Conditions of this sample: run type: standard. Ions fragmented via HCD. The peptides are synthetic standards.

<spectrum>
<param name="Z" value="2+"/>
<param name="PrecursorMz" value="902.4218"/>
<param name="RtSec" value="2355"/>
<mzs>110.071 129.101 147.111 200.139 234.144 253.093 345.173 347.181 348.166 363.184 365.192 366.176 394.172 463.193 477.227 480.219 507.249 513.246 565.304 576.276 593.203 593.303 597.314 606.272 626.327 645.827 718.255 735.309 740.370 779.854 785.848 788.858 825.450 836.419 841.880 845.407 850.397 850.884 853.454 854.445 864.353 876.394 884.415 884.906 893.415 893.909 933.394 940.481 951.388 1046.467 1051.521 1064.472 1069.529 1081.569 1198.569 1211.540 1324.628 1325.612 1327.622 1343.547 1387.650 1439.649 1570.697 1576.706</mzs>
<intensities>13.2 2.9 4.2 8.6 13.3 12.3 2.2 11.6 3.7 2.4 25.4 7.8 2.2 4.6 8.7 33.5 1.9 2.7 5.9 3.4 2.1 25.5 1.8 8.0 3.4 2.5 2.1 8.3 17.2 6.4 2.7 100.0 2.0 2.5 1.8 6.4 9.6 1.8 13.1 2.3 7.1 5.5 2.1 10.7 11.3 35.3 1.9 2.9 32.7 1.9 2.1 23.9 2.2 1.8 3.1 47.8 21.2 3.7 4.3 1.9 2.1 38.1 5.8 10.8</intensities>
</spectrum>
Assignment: NLHDIFLSEEENESK
Estimated probability: 0.99
Formula: C77H118N20O30
Precursor mass error: -1.8 ppm
Precursor neutral mass: 1802.829 Da
Annotation: {"110.071": "immonium H", "129.101": "y1-H2O", "147.111": "y1", "200.139": "a2", "234.144": "y2", "253.093": "int(HD)", "345.173": "y3-H2O", "347.181": "b3-H2O", "348.166": "b3-NH3", "363.184": "y3", "365.192": "b3", "366.176": "int(LHD)", "463.193": "b4-NH3", "477.227": "y4", "480.219": "b4", "513.246": "int(HDIF)", "565.304": "a5", "576.276": "b5-NH3", "593.303": "b5", "606.272": "y5", "735.309": "y6", "740.370": "b6", "779.854": "y13-H2O++", "785.848": "b13++", "788.858": "y13++", "845.407": "y14++", "853.454": "b7", "864.353": "y7", "893.415": "precursor-H2O++", "893.909": "precursor-NH3++", "940.481": "b8", "951.388": "y8", "1046.467": "y9-H2O", "1051.521": "b9-H2O", "1064.472": "y9", "1069.529": "b9", "1198.569": "b10", "1211.540": "y10", "1324.628": "y11", "1327.622": "b11", "1439.649": "y12", "1570.697": "b13", "1576.706": "y13"}